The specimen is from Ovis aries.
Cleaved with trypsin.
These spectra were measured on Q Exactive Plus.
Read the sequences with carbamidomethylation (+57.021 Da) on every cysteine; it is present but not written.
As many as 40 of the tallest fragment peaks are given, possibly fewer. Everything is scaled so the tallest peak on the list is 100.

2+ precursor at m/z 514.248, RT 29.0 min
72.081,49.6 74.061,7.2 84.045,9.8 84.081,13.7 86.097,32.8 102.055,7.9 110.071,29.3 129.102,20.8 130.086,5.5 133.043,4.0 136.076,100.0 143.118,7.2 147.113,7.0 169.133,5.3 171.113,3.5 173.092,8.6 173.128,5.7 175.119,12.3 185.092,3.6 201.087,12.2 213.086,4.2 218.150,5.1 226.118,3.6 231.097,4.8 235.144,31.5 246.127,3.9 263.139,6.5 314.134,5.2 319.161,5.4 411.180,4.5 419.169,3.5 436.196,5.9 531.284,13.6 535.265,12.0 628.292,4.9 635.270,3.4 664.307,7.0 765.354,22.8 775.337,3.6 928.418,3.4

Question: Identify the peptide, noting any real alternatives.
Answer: VYTEVCTR (0.99)

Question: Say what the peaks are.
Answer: 175.119 = y1+, 436.196 = y3+, 535.265 = y4+, 664.307 = y5+, 765.354 = y6+, 928.418 = y7+, 263.139 = b2+, 419.169 = y3-NH3+, 235.144 = a2+, 213.086 = int(TE-H2O), 231.097 = int(TE), 72.081 = Imm-V, 74.061 = Imm-T, 84.045 = Imm-E-H2O, 102.055 = Imm-E, 133.043 = Imm-C(cam), 136.076 = Imm-Y

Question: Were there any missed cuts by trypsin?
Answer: There are none.